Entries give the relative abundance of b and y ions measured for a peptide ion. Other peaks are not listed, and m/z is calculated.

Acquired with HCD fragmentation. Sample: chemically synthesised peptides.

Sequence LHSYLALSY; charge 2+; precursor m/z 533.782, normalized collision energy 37
<pre>
182.0812 | 100 [y_1]
251.1503 | 32 [b_2]
269.1132 | 65 [y_2]
338.1823 | 17 [b_3]
443.2451 | 1 [b_8^2+]
453.2344 | 1 [y_4]
501.2456 | 20 [b_4]
614.3297 | 21 [b_5]
685.3668 | 47 [b_6]
798.4509 | 6 [b_7]
885.4828 | 1 [b_8]
</pre>

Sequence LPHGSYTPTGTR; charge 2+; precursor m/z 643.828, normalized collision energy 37
<pre>
175.1190 | 11 [y_1]
211.1441 | 4 [b_2]
276.1666 | 1 [y_2]
333.1881 | 2 [y_3]
348.2030 | 8 [b_3]
405.2245 | 2 [b_4]
434.2358 | 1 [y_4]
470.2302 | 1 [y_9^2+]
492.2565 | 1 [b_5]
531.2885 | 22 [y_5]
538.7596 | 50 [y_10^2+]
587.2860 | 6 [y_11^2+]
632.3362 | 10 [y_6]
655.3198 | 1 [b_6]
795.3995 | 14 [y_7]
882.4316 | 29 [y_8]
939.4531 | 100 [y_9]
1076.5120 | 29 [y_10]
1173.5647 | 2 [y_11]
</pre>

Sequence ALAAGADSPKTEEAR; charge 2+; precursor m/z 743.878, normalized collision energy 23
<pre>
175.1190 | 6 [y_1]
185.1284 | 24 [b_2]
246.1561 | 8 [y_2]
256.1656 | 15 [b_3]
327.2027 | 12 [b_4]
384.2242 | 13 [b_5]
455.2613 | 8 [b_6]
552.2700 | 10 [y_10^2+]
570.2882 | 28 [b_7]
580.7808 | 28 [y_11^2+]
616.2993 | 58 [y_12^2+]
651.8179 | 100 [y_13^2+]
657.3203 | 11 [b_8]
708.3599 | 12 [y_14^2+]
830.4366 | 49 [y_7]
917.4687 | 37 [y_8]
1032.4956 | 30 [y_9]
1112.5582 | 10 [b_12]
1160.5542 | 40 [y_11]
1231.5913 | 14 [y_12]
1312.6379 | 9 [b_14]
</pre>

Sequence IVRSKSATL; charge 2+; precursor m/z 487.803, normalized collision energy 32
<pre>
132.1019 | 26 [y_1]
213.1598 | 15 [b_2]
233.1496 | 92 [y_2]
292.6976 | 4 [b_5^2+]
304.1867 | 3 [y_3]
336.2136 | 13 [b_6^2+]
369.2609 | 16 [b_3]
371.7321 | 38 [b_7^2+]
381.7271 | 3 [y_7^2+]
422.2560 | 62 [b_8^2+]
431.2613 | 100 [y_8^2+]
456.2929 | 15 [b_4]
519.3137 | 1 [y_5]
584.3879 | 54 [b_5]
606.3457 | 5 [y_6]
671.4199 | 27 [b_6]
742.4570 | 92 [b_7]
762.4468 | 19 [y_7]
843.5047 | 18 [b_8]
861.5153 | 35 [y_8]
</pre>

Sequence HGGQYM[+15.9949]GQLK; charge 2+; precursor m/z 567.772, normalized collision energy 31
<pre>
147.1128 | 43 [y_1]
195.0876 | 76 [b_2]
260.1969 | 32 [y_2]
345.6368 | 21 [b_6^2+]
374.1476 | 11 [b_7^2+]
380.1677 | 24 [b_4]
445.2769 | 18 [y_4]
543.2310 | 24 [b_5]
690.2664 | 11 [b_6]
747.2879 | 15 [b_7]
755.3756 | 10 [y_6]
875.3464 | 46 [b_8]
940.4557 | 34 [y_8]
988.4305 | 15 [b_9]
997.4772 | 100 [y_9]
</pre>

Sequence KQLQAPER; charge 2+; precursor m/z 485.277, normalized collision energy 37
<pre>
175.1190 | 100 [y_1]
401.2143 | 18 [y_3]
472.2514 | 35 [y_4]
600.3100 | 14 [y_5]
713.3940 | 72 [y_6]
841.4526 | 42 [y_7]
</pre>